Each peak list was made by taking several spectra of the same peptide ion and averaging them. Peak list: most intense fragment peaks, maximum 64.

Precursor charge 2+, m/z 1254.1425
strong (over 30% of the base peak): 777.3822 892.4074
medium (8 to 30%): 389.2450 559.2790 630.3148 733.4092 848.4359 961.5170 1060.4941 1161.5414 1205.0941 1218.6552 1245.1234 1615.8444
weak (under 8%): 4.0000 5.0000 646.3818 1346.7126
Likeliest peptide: VPAGSFAFDPATGAGTVIDSGTVITR - 90%
Modified residues: none | Chemical formula: C111H175N29O37 | Theoretical neutral mass: 2506.2704 Da | Bond coverage: 12 of 25 | Residues whose order the peaks leave open: V1-F6, P10-A11, G13-A14, G15-V17, G21-V23, I24-R26
Annotated peaks: y3 at 389.25 | y6 at 646.38 | y7 at 733.41 | y8 at 848.44 | y9 at 961.52 | y12 at 1218.66 | y14 at 1346.71 | y17 at 1615.84 | b6 at 559.28 | b7 at 630.31 | b8 at 777.38 | b9 at 892.41 | b11 at 1060.49 | b12 at 1161.54 | prec-H2O^2+ at 1245.12

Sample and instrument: The sample derives from Zea mays. MS/MS fragmentation: CID.